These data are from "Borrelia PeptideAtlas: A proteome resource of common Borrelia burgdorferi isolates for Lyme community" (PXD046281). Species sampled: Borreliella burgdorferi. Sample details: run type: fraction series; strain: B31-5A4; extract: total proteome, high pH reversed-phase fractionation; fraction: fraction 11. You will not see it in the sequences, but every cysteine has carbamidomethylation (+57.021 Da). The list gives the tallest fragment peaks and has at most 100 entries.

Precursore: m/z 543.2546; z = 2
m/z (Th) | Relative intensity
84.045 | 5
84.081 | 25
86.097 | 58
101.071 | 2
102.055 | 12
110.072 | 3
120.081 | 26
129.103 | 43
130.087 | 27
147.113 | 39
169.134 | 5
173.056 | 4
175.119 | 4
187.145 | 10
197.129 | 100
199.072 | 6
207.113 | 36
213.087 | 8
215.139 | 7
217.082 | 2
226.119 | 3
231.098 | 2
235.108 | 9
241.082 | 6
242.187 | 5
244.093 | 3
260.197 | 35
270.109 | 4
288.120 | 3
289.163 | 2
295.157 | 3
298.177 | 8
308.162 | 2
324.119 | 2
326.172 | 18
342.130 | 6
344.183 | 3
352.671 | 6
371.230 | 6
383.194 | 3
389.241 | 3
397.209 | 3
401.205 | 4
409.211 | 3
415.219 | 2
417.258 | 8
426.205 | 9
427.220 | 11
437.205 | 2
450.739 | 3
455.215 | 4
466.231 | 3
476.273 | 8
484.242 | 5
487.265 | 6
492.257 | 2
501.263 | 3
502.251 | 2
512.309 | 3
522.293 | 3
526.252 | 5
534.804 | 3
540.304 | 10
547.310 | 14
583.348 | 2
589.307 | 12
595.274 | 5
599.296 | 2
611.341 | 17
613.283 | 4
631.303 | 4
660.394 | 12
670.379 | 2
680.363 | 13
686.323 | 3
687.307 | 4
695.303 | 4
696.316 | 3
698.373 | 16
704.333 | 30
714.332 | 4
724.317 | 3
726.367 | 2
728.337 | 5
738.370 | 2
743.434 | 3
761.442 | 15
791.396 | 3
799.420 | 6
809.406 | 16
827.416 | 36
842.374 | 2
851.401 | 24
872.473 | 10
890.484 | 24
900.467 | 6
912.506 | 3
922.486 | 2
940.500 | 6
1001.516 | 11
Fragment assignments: y1 (175.119), y2 (289.163), y3 (417.258), y5 (589.307), y5(2+) (295.157), y6 (704.333), y6(2+) (352.671), y7 (851.401), y7(2+) (426.205), b2 (235.108), y6-H2O (686.323), y6-NH3 (687.307), a2 (207.113), imm(K-NH3) (84.081), imm(F) (120.081)
Best candidate: SFFN[+0.9840]GDKNR
How sure: 99%
Mass error: +0.8 ppm | Explained intensity: 20%